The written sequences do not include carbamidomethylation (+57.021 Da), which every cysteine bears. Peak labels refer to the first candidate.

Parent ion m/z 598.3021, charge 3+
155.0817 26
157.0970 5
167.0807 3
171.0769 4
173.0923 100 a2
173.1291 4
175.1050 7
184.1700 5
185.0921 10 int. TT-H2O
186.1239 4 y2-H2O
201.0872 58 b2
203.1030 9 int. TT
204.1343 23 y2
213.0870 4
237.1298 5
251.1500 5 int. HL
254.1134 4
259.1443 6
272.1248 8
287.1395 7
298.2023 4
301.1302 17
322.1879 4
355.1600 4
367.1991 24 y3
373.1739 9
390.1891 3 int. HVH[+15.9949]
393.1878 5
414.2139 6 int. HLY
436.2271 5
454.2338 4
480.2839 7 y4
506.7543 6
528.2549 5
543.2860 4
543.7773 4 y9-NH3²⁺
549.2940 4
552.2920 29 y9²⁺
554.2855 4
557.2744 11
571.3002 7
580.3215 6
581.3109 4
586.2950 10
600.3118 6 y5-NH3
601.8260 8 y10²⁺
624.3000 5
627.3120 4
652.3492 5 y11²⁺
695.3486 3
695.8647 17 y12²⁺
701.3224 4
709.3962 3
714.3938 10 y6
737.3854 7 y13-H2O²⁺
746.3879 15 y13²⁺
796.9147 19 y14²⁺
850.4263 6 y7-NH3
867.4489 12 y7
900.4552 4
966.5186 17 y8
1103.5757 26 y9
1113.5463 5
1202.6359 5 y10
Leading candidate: AETTSTVHVH[+15.9949]PHLYGK
Reliability: very likely
Elemental formula: C79H121N23O25
Calculated mass: 1791.8904 Da
Mass error: -3.3 ppm
Backbone bonds with an ion: 12 of 15
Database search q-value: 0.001
Measured neutral mass: 1791.884 Da
Order taken from the database: A1-E2, P11-H12, G15-K16

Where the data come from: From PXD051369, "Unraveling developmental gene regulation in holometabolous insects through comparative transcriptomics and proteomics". The biological source of the sample is Bombyx mori. Experimental condition: material: whole animal; time: egg, freshly laid (white); stage: egg. Proteins were cut into peptides with trypsin. Instrument = Orbitrap Exploris 480; fragmentation = HCD.